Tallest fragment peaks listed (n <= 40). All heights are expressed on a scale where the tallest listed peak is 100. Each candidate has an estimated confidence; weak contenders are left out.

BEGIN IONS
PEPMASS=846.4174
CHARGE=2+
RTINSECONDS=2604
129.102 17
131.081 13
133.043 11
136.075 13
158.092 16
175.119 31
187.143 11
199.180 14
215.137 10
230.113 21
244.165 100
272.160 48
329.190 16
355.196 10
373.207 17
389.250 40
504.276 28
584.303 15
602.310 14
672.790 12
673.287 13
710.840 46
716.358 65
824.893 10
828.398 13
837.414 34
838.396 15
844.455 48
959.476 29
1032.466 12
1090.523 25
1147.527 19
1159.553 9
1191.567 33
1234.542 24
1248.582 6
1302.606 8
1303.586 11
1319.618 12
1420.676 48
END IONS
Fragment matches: 131.081 is a1, 158.092 is y1-NH3, 175.119 is y1, 187.143 is internal LT-CO, 215.137 is internal LT, 230.113 is internal TQ, 244.165 is a2, 272.160 is b2, 355.196 is b3-H2O, 373.207 is b3, 389.250 is y3, 504.276 is y4, 584.303 is b5-H2O, 602.310 is b5, 710.840 is y12²⁺, 716.358 is y6, 837.414 is p-H2O²⁺, 844.455 is y7, 959.476 is y8, 1090.523 is y9, 1191.567 is y10, 1302.606 is y11-NH3, 1303.586 is b11, 1319.618 is y11, 1420.676 is y12
Sequence: (+57.02)-TLTQTMDKPDDLTR (toss-up, 40%)

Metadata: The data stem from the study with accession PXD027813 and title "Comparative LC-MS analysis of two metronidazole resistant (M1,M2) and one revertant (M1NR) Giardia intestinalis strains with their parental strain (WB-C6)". Sample: Giardia lamblia ATCC 50803. Sample conditions: material: trophozoite cells; medium: TYI-S-33; strain: WB-C6; genotype: parental, metronidazole sensitive. Peptides were generated by digestion with trypsin. Data were collected with HCD fragmentation on Q Exactive Plus.